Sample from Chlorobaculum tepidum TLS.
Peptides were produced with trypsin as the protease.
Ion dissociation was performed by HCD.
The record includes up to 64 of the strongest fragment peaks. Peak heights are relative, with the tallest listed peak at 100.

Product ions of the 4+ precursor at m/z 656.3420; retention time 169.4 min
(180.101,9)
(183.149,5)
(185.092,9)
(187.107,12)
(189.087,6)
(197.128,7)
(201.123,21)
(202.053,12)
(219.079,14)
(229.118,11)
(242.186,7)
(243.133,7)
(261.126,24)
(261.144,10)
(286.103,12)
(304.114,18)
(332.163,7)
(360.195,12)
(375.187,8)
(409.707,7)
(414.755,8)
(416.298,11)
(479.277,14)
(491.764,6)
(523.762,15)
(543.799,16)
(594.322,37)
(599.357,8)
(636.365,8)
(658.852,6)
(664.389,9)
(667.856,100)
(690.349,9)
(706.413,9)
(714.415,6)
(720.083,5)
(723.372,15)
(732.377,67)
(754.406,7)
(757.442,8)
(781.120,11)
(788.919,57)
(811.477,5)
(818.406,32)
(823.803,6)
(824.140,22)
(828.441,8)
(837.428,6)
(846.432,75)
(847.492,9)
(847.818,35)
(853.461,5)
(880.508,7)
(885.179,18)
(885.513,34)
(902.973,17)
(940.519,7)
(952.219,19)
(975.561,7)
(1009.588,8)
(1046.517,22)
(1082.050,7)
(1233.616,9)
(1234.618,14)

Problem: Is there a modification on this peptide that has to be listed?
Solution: Yes, it bears oxidation on M2.

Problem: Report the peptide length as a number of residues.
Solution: 22 amino acid residues.

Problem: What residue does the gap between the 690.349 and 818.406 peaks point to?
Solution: Gap 128.057: glutamine (Q), residue mass 128.059.

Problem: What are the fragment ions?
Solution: 414.755: y7 2+, 479.277: y8 2+, 543.799: y9 2+, 594.322: y10 2+, 667.856: y11 2+, 732.377: y12 2+, 788.919: y13 2+, 846.432: y14 2+, 902.973: y15 2+, 1082.050: y18 2+, 219.079: b2, 332.163: b3, 690.349: b6, 818.406: b7, 409.707: b7 2+, 1046.517: b9, 523.762: b9 2+, 811.477: y7-NH3, 940.519: y8-NH3, 658.852: y11-H2O 2+, 723.372: y12-H2O 2+, 837.428: y14-H2O 2+, 754.406: b7-CH4SO, 201.123: internal ID-CO, 229.118: internal ID, 242.186: internal LK, 243.133: internal LE, 261.126: internal M(ox)L

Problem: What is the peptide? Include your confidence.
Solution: AM(ox)LKTEQIDLEFTEEAIREIAR
Match probability: 0.99